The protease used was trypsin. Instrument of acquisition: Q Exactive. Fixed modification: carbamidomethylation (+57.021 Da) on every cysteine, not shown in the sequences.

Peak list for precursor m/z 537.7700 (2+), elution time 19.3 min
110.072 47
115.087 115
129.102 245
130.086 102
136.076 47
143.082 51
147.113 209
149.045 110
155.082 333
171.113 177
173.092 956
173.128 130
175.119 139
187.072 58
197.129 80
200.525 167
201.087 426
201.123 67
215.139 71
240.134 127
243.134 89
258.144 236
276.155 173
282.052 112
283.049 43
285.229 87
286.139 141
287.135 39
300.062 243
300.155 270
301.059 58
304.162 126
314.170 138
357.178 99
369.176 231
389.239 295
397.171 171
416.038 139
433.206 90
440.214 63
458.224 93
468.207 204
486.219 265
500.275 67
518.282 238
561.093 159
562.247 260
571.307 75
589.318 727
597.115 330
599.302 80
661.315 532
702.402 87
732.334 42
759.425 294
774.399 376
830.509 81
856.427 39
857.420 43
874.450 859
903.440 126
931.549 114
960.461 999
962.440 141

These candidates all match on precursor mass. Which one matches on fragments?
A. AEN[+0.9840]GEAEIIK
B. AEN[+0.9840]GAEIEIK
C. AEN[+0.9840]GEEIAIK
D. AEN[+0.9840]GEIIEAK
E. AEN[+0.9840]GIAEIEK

(E)

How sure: 0.99
Peak labels: y1-18 129.102, y1-17 130.086, y1 147.113, int. GI 171.113, a2 173.092, b2 201.087, int. EI-28 215.139, int. EI 243.134, y2-18 258.144, y2 276.155, int. N[+0.9840]GI 286.139, int. IAE 314.170, int. N[+0.9840]GIA 357.178, y3 389.239, a5 458.224, b5-18 468.207, b5 486.219, y4-18 500.275, y4 518.282, y5-18 571.307, y5 589.318, y6 702.402, y7 759.425, y8-17 857.420, y8 874.450